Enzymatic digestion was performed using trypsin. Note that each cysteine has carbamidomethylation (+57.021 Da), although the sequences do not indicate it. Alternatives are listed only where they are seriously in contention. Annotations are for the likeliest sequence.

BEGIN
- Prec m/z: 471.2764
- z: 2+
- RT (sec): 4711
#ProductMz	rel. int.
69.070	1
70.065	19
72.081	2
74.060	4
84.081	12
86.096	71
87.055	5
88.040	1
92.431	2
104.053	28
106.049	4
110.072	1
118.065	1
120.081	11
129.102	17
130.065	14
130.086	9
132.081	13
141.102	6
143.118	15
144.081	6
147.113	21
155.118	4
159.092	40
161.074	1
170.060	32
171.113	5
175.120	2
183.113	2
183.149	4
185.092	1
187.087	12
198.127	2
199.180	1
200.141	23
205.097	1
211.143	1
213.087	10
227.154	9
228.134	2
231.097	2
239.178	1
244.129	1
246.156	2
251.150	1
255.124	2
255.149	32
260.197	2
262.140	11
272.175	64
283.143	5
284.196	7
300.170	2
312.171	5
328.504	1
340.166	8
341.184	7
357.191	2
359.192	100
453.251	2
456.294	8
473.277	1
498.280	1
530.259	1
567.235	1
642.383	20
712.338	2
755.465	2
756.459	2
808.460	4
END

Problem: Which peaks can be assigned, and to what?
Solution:
70.07,imm(P)
84.08,imm(K-NH3)
86.10,imm(L/I)
88.04,imm(D)
129.10,y_1-H2O
130.09,y_1-NH3
143.12,internal IG-CO
147.11,y_1
159.09,imm(W)
171.11,internal IG
183.15,internal IP-CO
185.09,internal PD-CO
211.14,internal IP
213.09,internal PD
244.13,y_2-H2O
262.14,y_2
272.18,a_2
284.20,internal IGI
300.17,b_2
341.18,y_3-H2O
357.19,b_3
359.19,y_3
642.38,y_6
755.47,y_7

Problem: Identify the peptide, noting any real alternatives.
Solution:
1. WIGIIPDK	99%

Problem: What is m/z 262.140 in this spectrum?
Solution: m/z 262.140: y_2, the last 2 residues (DK), charge 1+.

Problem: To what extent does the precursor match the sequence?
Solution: 0.0 ppm, based on a calculated m/z of 471.2764.

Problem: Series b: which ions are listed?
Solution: b2 and b3.

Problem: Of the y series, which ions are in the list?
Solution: y1, y2, y3, y6 and y7.